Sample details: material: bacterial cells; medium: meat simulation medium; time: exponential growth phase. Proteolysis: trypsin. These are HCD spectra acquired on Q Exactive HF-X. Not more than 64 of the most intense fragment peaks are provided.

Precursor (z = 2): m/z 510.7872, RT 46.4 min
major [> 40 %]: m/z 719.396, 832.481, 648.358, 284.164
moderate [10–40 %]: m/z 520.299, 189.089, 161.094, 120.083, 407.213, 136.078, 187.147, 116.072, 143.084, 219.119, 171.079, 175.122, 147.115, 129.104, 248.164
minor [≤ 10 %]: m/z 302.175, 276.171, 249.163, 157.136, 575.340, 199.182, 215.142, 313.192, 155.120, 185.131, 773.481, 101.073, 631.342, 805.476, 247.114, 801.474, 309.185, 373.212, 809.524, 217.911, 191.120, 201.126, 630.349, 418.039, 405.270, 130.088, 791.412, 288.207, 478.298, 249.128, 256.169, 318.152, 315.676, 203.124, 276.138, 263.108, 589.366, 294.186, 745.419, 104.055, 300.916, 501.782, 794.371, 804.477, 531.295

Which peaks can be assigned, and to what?
175.122	y1 +R
276.171	y2 +T
407.213	y3 +M
520.299	y4 +L
648.358	y5 +Q
719.396	y6 +A
832.481	y7 +L
189.089	b2 +ST
302.175	b3 +L
373.212	b4 +A
630.349	y5-18
315.676	y5-18^2+
171.079	b2-18
284.164	b3-18
161.094	a2
501.782	precursor-18^2+
157.136	internal LA-28
185.131	internal LA
187.147	internal TL-28
215.142	internal TL
313.192	internal LAQ
101.073	immonium Q
104.055	immonium M

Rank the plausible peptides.
STLAQLMTR
How sure: confident
Other candidates: nothing close

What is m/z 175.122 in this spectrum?
m/z 175.122 is due to y1, that is, the last residue (R), charge 1+.

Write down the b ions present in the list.
b2, b3 and b4.